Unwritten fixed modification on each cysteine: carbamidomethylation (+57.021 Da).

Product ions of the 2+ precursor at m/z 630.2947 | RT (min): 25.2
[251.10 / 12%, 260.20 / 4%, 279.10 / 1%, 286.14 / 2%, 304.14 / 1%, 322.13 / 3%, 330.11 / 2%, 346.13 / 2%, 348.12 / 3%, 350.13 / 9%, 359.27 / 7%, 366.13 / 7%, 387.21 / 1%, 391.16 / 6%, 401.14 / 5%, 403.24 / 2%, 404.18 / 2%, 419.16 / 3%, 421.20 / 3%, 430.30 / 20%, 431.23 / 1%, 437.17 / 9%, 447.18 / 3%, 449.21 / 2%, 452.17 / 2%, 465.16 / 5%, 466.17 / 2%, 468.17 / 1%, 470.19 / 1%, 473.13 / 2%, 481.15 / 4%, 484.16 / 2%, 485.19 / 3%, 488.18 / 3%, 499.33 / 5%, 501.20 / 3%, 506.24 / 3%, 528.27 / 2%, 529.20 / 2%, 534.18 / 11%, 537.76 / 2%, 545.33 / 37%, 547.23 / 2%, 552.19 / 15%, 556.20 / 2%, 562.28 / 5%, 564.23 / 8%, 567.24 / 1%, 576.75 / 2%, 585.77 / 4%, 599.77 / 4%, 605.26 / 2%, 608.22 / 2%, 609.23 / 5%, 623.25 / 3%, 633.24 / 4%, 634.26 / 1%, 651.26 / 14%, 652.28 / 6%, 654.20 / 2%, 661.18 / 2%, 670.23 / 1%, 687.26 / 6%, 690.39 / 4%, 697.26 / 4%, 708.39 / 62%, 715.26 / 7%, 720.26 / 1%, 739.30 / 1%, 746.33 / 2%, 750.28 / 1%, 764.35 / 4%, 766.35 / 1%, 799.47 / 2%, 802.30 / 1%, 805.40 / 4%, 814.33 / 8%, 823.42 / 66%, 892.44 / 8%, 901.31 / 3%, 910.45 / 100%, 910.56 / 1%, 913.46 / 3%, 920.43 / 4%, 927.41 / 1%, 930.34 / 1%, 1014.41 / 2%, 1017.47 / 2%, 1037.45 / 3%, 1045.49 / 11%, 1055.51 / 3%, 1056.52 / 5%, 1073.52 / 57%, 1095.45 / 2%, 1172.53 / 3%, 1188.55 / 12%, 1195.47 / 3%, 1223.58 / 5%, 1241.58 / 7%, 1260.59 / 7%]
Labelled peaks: {"359.27": "y3", "430.30": "y4", "545.33": "y5", "708.39": "y6", "823.42": "y7", "910.45": "y8", "1073.52": "y9", "1188.55": "y10", "350.13": "b3", "437.17": "b4", "552.19": "b5", "715.26": "b6", "901.31": "b8", "805.40": "y7-H2O", "892.44": "y8-H2O", "1055.51": "y9-H2O", "585.77": "y10-H2O^2", "419.16": "b4-H2O", "534.18": "b5-H2O", "1095.45": "b10-H2O", "687.26": "a6", "251.10": "internal YS", "279.10": "internal DY", "286.14": "internal N[Deamidated]AV", "348.12": "internal DYS-H2O", "366.13": "internal DYS", "465.16": "internal DYN[Deamidated]A", "481.15": "internal DYSD", "529.20": "internal YSDY"}
Matches:
1. ADYSDYN[Deamidated]AVIK | high
Modified residues: deamidation on N7
Calculated monoisotopic mass: 1258.5717 Da
Precursor mass error: +2.5 ppm
Matched intensity: 68%
Backbone bonds with an ion: 8 of 10
From protein: Uncharacterized protein (BKM63_12615, A0A1J7BRP7)
Position in protein: 149-159

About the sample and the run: The sample was prepared from Flavobacterium johnsoniae. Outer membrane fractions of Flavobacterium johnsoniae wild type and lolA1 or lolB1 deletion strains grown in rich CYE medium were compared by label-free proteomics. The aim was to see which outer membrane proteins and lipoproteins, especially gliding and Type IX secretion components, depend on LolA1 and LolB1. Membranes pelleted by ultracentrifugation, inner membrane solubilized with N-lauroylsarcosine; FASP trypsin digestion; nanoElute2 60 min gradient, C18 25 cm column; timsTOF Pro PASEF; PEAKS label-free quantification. The protease used was trypsin. Data acquired on timsTOF Pro.